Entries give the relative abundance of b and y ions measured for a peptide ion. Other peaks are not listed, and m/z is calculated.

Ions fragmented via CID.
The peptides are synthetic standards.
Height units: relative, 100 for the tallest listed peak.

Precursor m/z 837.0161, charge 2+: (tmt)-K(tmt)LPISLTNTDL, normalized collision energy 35
BEGIN PEAKS
499.344|8 "b5 2+"
555.886|11 "b6 2+"
563.267|2 "y5"
587.428|16 "b1"
606.410|16 "b7 2+"
663.431|58 "b8 2+"
700.512|22 "b2"
713.955|24 "b9 2+"
763.383|13 "y7"
771.469|100 "b10 2+"
910.649|10 "b4"
973.520|6 "y9"
997.681|5 "b5"
1086.604|5 "y10"
1110.765|7 "b6"
1211.813|5 "b7"
1325.856|2 "b8"
END PEAKS

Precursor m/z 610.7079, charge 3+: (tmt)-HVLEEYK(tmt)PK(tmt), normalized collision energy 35
BEGIN PEAKS
354.716|2 "b4 2+"
367.229|14 "b1"
376.276|9 "y1"
415.797|5 "y3 2+"
466.298|12 "b2"
473.328|41 "y2"
497.328|25 "y4 2+"
561.850|22 "y5 2+"
579.382|11 "b3"
626.371|9 "y6 2+"
679.398|39 "b7 2+"
682.913|38 "y7 2+"
708.424|10 "b4"
727.924|2 "b8 2+"
732.447|46 "y8 2+"
830.586|5 "y3"
837.467|100 "b5"
993.650|2 "y4"
1000.530|3 "b6"
1122.692|1 "y5"
1251.735|1 "y6"
END PEAKS

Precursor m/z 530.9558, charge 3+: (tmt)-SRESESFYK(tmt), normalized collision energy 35
BEGIN PEAKS
188.642|3 "y1 2+"
237.155|8 "b2 2+"
270.173|6 "y2 2+"
301.677|14 "b3 2+"
317.202|2 "b1"
343.707|3 "y3 2+"
345.193|16 "b4 2+"
376.276|84 "y1"
387.223|5 "y4 2+"
409.714|59 "b5 2+"
453.230|47 "b6 2+"
473.303|6 "b2"
495.261|16 "y6 2+"
526.764|2 "b7 2+"
539.339|100 "y2"
559.782|2 "y7 2+"
602.346|4 "b3"
608.296|23 "b8 2+"
637.833|3 "y8 2+"
686.407|39 "y3"
689.378|3 "b4"
773.440|56 "y4"
818.421|8 "b5"
902.482|3 "y5"
905.453|5 "b6"
989.514|6 "y6"
1052.521|7 "b7"
1118.557|3 "y7"
1215.584|2 "b8"
END PEAKS

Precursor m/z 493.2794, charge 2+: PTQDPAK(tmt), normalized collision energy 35
BEGIN PEAKS
199.108|3 "b2"
327.166|5 "b3"
330.200|1 "y4 2+"
376.276|13 "y1"
394.229|13 "y5 2+"
442.193|66 "b4"
444.753|7 "y6 2+"
447.313|7 "y2"
539.246|3 "b5"
544.366|100 "y3"
610.283|3 "b6"
659.393|21 "y4"
787.451|9 "y5"
888.499|2 "y6"
END PEAKS

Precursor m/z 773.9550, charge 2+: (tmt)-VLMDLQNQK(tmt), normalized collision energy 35
BEGIN PEAKS
329.239|23 "b1"
376.276|14 "y1"
442.323|24 "b2"
487.777|3 "y6 2+"
504.334|9 "y2"
573.363|17 "b3"
618.377|23 "y3"
688.390|100 "b4"
746.436|26 "y4"
801.474|12 "b5"
859.520|85 "y5"
929.533|19 "b6"
974.547|31 "y6"
1043.576|11 "b7"
1105.587|32 "y7"
1171.634|12 "b8"
1218.671|48 "y8"
END PEAKS

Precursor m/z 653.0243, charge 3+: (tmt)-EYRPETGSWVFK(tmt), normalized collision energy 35
BEGIN PEAKS
262.176|1 "y2 2+"
339.692|12 "b3 2+"
359.213|17 "b1"
376.276|41 "y1"
388.219|5 "b4 2+"
448.266|4 "y5 2+"
452.740|29 "b5 2+"
476.776|3 "y6 2+"
503.264|8 "b6 2+"
522.276|9 "b2"
523.344|100 "y2"
527.300|3 "y7 2+"
531.775|11 "b7 2+"
575.291|28 "b8 2+"
591.821|3 "y8 2+"
622.413|48 "y3"
640.348|5 "y9 2+"
668.330|35 "b9 2+"
678.377|9 "b3"
717.864|41 "b10 2+"
718.398|27 "y10 2+"
775.430|1 "b4"
791.399|27 "b11 2+"
799.930|69 "y11 2+"
808.492|15 "y4"
895.524|7 "y5"
904.473|4 "b5"
952.545|11 "y6"
1053.593|12 "y7"
1149.574|9 "b8"
1279.688|5 "y9"
1335.653|3 "b9"
1434.721|3 "b10"
1435.790|3 "y10"
1581.790|1 "b11"
END PEAKS